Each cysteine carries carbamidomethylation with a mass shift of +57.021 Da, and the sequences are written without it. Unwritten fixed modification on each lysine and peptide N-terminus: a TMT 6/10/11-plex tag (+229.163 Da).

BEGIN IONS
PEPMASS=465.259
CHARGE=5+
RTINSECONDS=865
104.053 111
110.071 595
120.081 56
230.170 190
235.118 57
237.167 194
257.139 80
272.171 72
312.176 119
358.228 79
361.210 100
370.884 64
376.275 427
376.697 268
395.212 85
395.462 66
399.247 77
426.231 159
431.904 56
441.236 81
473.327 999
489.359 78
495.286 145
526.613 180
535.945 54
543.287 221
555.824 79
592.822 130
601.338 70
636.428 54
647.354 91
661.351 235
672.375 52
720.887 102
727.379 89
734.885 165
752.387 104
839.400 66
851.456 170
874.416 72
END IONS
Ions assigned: y1 +K at 376.28; y2 +P at 473.33; y2^2 at 237.17; b2 +GA at 358.23; b3 +H at 495.29; b4^2 +Q at 312.18; b5 +E at 752.39; b5^2 at 376.70; b6 +V at 851.46; b6^2 at 426.23; b8^2 +PH at 543.29; b9^2 +V at 592.82; b10^2 +H at 661.35; b10^3 at 441.24; b11^2 +F at 734.89; b12^3 +H at 535.95; int(PH) at 235.12; Imm-M at 104.05; Imm-H at 110.07; Imm-F at 120.08; tag ion at 230.17
Proposed sequence: GAHQEVPHVHFHMIPK
Confidence in the match: 0.99
PTMs: only the fixed ones | Elemental formula: C101[13C]8H166N28[15N]2O24S | Monoisotopic mass: 2321.2621 Da | Intensity explained: 75% | Cleavages seen: 12 of 15 | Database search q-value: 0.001 | Protein's organism: Chaetomium thermophilum

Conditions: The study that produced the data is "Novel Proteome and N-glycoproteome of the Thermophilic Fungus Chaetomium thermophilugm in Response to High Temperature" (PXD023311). The biological source of the sample is Thermochaetoides thermophila. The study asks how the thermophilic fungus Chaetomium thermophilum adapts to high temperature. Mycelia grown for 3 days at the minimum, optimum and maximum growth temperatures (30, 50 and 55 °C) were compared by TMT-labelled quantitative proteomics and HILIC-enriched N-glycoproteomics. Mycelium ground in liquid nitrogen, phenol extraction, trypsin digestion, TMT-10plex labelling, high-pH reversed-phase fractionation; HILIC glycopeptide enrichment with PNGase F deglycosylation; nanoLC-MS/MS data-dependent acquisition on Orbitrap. Conditions of this sample: strain: CGMCC 3.17990; material: mycelium; medium: CCM medium; time: 3 days growth; temperature: 30, 50 and 55 °C mixed in one TMT set; fraction: 14. The digestion used trypsin. Tandem mass spectra were obtained on Q Exactive Plus by means of HCD fragmentation.